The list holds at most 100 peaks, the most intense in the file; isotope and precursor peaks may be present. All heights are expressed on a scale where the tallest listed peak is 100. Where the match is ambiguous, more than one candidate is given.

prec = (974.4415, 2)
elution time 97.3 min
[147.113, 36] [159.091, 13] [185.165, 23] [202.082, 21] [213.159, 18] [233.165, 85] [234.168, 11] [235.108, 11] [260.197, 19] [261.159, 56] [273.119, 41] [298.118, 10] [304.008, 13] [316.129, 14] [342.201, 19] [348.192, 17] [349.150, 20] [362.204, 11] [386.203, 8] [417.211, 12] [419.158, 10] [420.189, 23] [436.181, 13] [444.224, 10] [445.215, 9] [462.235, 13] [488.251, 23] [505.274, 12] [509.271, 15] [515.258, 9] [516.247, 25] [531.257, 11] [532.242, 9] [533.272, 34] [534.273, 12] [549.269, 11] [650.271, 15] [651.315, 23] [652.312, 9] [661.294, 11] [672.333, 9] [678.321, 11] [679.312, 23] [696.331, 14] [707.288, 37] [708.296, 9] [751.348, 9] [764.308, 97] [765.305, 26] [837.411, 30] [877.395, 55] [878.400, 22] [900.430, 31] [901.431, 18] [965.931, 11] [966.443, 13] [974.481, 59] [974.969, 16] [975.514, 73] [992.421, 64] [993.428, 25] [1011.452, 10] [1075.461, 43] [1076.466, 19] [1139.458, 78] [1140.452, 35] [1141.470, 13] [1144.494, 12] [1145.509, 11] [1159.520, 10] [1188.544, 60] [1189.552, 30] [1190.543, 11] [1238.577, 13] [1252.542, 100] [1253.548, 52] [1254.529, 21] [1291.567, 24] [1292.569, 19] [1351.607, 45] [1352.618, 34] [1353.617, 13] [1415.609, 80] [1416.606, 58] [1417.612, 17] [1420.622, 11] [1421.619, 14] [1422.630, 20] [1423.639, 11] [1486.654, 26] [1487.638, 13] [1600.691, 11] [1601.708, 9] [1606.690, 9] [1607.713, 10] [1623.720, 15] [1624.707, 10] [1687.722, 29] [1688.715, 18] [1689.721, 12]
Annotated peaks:
| m/z | ion |
|---|---|
| 147.113 | y1 +K |
| 362.204 | y3 +NT |
| 509.271 | y4 +F |
| 672.333 | y5 +Y |
| 900.430 | y7 +PM |
| 1144.494 | y9 +DE |
| 1291.567 | y10 +F |
| 1420.622 | y11 +E |
| 1606.690 | y12 +W |
| 213.159 | b2 +IV |
| 342.201 | b3 +E |
| 1011.452 | y8-H2O |
| 1421.619 | b11-H2O |
| 185.165 | a2 |
| 965.931 | prec-NH3++ |
| 159.091 | imm(W) |
| 901.431 | y7 isotope |
| 1292.569 | y10 isotope |
| 1422.630 | b11-H2O isotope |
| 1423.639 | b11-H2O 2nd isotope |
Sequence: IVEWEFDEPMYFNTK (confidence 0.90)
Modified residues: none
Chemical formula: C92H126N18O27S
Monoisotopic mass: 1946.8761 Da
Explained intensity: 14%
Backbone bonds with an ion: 10 of 14
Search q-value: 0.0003
Precursor neutral mass: 1946.868 Da

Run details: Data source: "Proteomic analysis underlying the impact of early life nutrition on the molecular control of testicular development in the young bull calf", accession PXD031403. The sample comes from Bos taurus. Sample conditions: material: testes parenchyma. Proteins were subjected to digestion with trypsin. Instrument: Q Exactive (fragmentation by HCD).